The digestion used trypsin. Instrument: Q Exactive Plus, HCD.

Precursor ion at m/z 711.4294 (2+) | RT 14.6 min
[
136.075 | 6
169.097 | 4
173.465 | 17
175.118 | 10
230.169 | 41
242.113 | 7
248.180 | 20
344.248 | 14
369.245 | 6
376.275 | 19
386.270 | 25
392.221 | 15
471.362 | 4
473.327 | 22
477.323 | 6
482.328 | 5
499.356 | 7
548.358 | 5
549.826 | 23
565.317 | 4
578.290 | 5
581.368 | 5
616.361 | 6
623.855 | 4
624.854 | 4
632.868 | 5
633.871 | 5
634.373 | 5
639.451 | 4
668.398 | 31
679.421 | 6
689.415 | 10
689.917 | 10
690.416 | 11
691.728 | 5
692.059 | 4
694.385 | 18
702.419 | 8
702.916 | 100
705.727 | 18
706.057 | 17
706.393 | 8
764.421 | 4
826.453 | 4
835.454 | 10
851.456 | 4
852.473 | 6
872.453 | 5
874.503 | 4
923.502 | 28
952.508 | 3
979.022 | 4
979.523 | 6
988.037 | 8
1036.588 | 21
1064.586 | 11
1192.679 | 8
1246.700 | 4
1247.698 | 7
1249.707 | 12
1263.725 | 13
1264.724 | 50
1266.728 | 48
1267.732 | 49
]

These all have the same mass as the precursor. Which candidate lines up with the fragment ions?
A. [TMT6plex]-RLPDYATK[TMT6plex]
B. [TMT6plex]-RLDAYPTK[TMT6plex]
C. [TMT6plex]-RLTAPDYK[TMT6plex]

A, i.e. [TMT6plex]-RLPDYATK[TMT6plex]. b and y ions matched to peaks: 9 for A, 6 for B and 5 for C.

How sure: 98%
Peak labels:
| m/z | ion |
|---|---|
| 136.075 | imm(Y) |
| 230.169 | whole tag |
| 376.275 | y1 |
| 386.270 | b1 |
| 471.362 | a2 |
| 477.323 | y2 |
| 482.328 | b2-17 |
| 499.356 | b2 |
| 548.358 | y3 |
| 702.419 | prec-18(2+) |
| 702.916 | prec-17(2+) |
| 826.453 | y5 |
| 874.503 | b5 |
| 923.502 | y6 |
| 1036.588 | y7 |